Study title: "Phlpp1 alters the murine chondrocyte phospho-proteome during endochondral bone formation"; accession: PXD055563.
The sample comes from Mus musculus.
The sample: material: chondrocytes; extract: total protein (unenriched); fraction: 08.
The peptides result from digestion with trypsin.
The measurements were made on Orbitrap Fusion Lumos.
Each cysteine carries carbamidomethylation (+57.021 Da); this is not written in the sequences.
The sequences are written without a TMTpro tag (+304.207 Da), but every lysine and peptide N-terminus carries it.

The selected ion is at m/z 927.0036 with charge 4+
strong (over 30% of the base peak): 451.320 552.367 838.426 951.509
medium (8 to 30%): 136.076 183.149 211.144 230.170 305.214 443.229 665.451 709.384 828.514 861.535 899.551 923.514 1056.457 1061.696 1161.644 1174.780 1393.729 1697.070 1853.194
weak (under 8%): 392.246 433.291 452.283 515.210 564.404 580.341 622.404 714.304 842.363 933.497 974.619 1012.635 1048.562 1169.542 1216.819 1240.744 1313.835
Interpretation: FQEELPLYSIPSSNEAQQVDLLAYITK (prob. 0.99)
Mods: only the fixed ones
Calculated mass: 3703.9846 Da
Precursor error: +0.2 ppm
Matched intensity: 72%
Bonds covered: 14 of 26
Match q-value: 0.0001
Protein match: Ubiquitin-conjugating enzyme E2 variant 3 (Uevld, Q3U1V6)
Protein positions: 135-161
Observed mass: 3703.985 Da
Order not shown by the fragments: Y8-V19, D20-L21
Peaks accounted for: y1 (451.320) | y2 (552.367) | y3 (665.451) | y4 (828.514) | y5 (899.551) | y6 (1012.635) | y8 (1240.744) | b1 (452.283) | b2 (580.341) | b3 (709.384) | b4 (838.426) | b5 (951.509) | b6 (1048.562) | b7 (1161.644) | b5-H2O (933.497) | b9-H2O (1393.729) | a5 (923.514) | internal LP-CO (183.149) | internal LP (211.144) | internal PSSNE (515.210) | immonium Y (136.076) | cleaved tag (305.214)